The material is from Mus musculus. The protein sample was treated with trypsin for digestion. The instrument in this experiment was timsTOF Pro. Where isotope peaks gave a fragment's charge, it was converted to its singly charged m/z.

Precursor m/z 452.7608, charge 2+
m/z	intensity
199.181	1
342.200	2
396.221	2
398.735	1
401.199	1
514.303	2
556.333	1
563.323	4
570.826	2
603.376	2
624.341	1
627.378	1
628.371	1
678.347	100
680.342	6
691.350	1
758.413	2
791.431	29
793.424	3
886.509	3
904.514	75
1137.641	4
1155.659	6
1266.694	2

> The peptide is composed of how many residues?
A total of 7 residues.

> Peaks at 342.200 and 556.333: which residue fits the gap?
The gap equals 214.133 and corresponds to lysine (K) with hydroxyisobutyrylation, which has a residue mass of 214.132.

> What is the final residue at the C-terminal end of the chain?
Lysine (K).

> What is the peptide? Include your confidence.
LIDK[+86.0368]AMK 0.90

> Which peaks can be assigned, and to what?
a2 199.181
b3 342.200
y6^2+ 396.221
b4 556.333
y4 563.323
b5 627.378
y5 678.347
b6 758.413
y6 791.431
precursor 904.514

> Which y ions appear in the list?
y4, y5 and y6.

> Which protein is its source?
Mitochondrial fission 1 protein (Fis1, Q9CQ92), residues 113 to 119.

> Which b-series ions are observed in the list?
b3, b4, b5 and b6.